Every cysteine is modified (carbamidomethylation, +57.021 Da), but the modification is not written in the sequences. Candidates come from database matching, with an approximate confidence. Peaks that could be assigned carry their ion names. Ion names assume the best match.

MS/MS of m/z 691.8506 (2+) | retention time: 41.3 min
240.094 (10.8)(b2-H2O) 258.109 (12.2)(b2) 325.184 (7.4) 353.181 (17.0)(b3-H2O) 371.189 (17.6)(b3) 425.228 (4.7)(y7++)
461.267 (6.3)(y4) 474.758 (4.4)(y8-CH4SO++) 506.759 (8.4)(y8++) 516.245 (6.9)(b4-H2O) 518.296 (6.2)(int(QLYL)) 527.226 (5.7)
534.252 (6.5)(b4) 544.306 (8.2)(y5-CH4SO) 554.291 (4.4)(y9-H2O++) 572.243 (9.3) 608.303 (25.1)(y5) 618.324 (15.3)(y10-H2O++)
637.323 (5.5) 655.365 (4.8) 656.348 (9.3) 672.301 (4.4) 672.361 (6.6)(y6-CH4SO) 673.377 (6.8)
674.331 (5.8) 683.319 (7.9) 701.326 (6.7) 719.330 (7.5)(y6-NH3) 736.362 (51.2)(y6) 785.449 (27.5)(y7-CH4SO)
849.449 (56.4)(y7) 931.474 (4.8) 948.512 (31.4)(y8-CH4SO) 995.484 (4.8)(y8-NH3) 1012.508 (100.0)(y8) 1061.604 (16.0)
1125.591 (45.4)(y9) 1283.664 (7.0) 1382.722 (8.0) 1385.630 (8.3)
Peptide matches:
- EQLYLQM[Oxidation]NSLK: 0.99
Formula: C60H99N15O20S; Mass error: -3.3 ppm; Share of listed intensity explained: 80%; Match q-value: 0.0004

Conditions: Protease for the digest: trypsin. MS/MS acquired on timsTOF Pro.